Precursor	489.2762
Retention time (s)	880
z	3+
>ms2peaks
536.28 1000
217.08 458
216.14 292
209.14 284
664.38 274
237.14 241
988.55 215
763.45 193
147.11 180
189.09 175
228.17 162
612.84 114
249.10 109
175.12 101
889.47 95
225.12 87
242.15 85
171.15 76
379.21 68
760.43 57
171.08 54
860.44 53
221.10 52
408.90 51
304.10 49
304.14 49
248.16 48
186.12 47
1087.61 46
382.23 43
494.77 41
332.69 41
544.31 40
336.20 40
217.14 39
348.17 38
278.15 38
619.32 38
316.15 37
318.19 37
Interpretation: IQHVVETVRQEK - very high
Elemental formula: C63H108N20O20
Matched intensity: 21%
Species: Bos taurus
Precursor neutral mass: 1464.807 Da
Order taken from the database: I1-Q2, T7-E11
Fragment ions:
* 147.11 = y1
* 225.12 = b2-NH3
* 242.15 = b2
* 379.21 = b3
* 408.90 = y10+++
* 494.77 = y8++
* 544.31 = y9++
* 612.84 = y10++
* 760.43 = y6
* 889.47 = y7
* 988.55 = y8
* 1087.61 = y9

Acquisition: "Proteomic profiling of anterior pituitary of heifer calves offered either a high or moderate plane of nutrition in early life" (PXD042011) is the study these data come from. Sample: Bos taurus. The sample: material: anterior pituitary; time: 21 weeks of age. The peptides come from proteins digested with trypsin. The measurements used Q Exactive HF as the mass spectrometer and HCD for fragmentation.